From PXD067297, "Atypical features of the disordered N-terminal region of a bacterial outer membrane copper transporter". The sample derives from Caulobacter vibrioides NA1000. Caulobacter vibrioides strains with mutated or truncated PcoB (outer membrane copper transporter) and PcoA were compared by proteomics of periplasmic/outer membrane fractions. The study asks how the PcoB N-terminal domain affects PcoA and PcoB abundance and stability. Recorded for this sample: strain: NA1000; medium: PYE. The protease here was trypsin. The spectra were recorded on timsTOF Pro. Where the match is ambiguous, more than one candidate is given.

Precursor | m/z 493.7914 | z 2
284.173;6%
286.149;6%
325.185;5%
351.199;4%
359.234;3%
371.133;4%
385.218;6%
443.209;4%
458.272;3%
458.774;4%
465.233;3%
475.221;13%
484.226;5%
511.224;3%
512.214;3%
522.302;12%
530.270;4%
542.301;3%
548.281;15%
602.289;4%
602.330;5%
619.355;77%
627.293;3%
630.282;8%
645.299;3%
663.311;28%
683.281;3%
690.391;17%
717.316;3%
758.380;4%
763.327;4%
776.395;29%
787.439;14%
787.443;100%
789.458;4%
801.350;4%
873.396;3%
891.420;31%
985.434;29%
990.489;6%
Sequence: AKPAPYLAR (prob. 99%)
Modifications: none
Theoretical neutral mass: 985.5709 Da
Measured neutral mass: 985.568 Da
Residues the ladder does not order: Y6-R9
Matched peaks: b4-NH3 = 351.199, y8++ = 458.272, y4 = 522.302, y5-NH3 = 602.330, y5 = 619.355, y6 = 690.391, y7 = 787.443